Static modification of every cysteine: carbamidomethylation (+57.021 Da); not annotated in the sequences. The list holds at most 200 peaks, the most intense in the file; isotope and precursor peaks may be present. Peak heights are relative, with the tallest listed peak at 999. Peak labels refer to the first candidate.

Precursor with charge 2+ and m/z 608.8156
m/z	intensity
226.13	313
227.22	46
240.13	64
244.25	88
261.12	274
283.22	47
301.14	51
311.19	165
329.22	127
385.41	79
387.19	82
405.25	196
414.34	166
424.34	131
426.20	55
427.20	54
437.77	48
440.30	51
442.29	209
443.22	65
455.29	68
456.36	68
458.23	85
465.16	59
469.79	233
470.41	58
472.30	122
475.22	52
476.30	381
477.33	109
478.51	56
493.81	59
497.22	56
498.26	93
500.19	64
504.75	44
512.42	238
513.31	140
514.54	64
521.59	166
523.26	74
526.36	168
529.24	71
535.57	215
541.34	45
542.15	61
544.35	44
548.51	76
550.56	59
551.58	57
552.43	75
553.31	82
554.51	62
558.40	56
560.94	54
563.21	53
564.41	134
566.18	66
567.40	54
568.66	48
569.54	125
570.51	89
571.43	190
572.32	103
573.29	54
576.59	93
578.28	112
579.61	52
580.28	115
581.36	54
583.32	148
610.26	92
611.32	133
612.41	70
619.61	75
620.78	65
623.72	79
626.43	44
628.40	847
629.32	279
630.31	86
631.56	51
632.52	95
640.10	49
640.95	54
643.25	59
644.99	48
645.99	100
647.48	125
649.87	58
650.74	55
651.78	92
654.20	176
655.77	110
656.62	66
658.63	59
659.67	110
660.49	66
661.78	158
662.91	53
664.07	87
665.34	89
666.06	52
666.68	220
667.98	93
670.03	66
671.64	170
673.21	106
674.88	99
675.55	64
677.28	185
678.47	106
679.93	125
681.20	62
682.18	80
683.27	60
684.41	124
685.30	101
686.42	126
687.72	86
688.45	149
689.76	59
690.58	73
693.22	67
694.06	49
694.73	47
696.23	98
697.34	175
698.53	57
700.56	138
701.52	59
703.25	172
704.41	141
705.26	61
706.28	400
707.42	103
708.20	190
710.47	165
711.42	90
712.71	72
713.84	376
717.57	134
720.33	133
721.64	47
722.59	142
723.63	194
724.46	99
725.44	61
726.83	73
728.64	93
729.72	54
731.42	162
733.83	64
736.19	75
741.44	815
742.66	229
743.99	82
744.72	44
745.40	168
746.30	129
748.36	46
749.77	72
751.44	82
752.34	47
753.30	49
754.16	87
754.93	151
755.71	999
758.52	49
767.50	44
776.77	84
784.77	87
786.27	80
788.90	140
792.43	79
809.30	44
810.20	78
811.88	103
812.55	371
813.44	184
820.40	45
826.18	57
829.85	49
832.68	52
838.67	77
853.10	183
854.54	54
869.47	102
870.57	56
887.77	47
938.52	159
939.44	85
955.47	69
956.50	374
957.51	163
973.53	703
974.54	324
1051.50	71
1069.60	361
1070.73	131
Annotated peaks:
261.12: y2
405.25: y4
476.30: y5
688.45: y7
745.40: y8
973.53: y10
244.25: b2
472.30: b4
529.24: b5
628.40: b6
741.44: b7
812.55: b8
869.47: b9
956.50: b10
1069.60: b11
387.19: y4-H2O
458.23: y5-H2O
226.13: b2-H2O
455.29: b4-NH3
611.32: b6-NH3
938.52: b10-H2O
477.33: y5+i
612.41: b6-NH3+i
629.32: b6+i
813.44: b8+i
870.57: b9+i
939.44: b10-H2O+i
957.51: b10+i
974.54: y10+i
1070.73: b11+i
Possible sequences:
1. DKPMGVIAGSLE - 0.99
Elemental formula: C52H89N13O18S
Error: -0.2 ppm
Share of listed intensity explained: 30%
Bond coverage: 9 of 11
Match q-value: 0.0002
Protein match: Protein transport protein sec31 (sec31, O13637)
Organism: Schizosaccharomyces pombe
Neutral mass: 1215.617 Da

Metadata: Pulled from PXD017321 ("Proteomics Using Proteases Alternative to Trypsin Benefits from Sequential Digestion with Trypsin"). organism=Schizosaccharomyces pombe OY26. Sample conditions: strain: oy26; material: whole cell lysate; extract: in-gel digest with AspN. Protease used: Asp-N. Precursors were fragmented using CID; instrument: LTQ Orbitrap Elite. Fragment tolerance: 0.5 m/z.